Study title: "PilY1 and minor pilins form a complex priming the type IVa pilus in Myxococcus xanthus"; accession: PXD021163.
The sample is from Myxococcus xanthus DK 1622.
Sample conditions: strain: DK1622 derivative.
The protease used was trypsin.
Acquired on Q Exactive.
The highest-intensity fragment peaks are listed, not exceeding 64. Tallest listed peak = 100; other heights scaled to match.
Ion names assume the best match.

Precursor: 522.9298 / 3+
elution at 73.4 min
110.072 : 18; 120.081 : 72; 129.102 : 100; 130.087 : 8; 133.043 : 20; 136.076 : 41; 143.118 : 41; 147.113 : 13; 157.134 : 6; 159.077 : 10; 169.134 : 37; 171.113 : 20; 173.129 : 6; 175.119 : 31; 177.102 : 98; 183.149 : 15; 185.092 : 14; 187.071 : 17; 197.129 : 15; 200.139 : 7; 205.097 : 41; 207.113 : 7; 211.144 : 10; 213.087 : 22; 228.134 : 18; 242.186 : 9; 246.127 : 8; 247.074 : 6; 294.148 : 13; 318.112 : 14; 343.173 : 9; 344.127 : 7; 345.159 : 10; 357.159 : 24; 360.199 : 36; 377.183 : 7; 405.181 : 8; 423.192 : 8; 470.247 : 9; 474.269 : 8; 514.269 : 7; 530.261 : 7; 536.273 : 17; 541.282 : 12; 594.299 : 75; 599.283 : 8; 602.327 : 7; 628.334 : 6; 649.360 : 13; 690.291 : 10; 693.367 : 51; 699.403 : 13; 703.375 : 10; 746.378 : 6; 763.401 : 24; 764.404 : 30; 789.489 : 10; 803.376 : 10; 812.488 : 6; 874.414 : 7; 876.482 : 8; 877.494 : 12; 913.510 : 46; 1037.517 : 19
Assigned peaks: 175.12 -> y1+ | 360.20 -> y3+ | 594.30 -> y5+ | 693.37 -> y6+ | 764.40 -> y7+ | 877.49 -> y8+ | 1037.52 -> y9+ | 205.10 -> b2+ | 530.26 -> b5+ | 690.29 -> b6+ | 803.38 -> b7+ | 874.41 -> b8+ | 343.17 -> y3-NH3+ | 746.38 -> y13-H2O++ | 177.10 -> a2+ | 143.12 -> internal AV-CO | 169.13 -> internal PV-CO | 171.11 -> internal AV | 197.13 -> internal PV | 345.16 -> internal C(+57.02)LA | 357.16 -> internal PVC(+57.02) | 470.25 -> internal PVC(+57.02)L | 541.28 -> internal PVC(+57.02)LA | 120.08 -> F immonium | 133.04 -> C(cam) immonium | 136.08 -> Y immonium
Matches:
1. GFEPVC(+57.02)LAVAYGQR: 0.99
Mods: carbamidomethylation on C6; Calculated mass: 1565.7660 Da; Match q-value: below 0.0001; Residues whose order the peaks leave open: G1-F2, E3-V5, A10-Y11, G12-Q13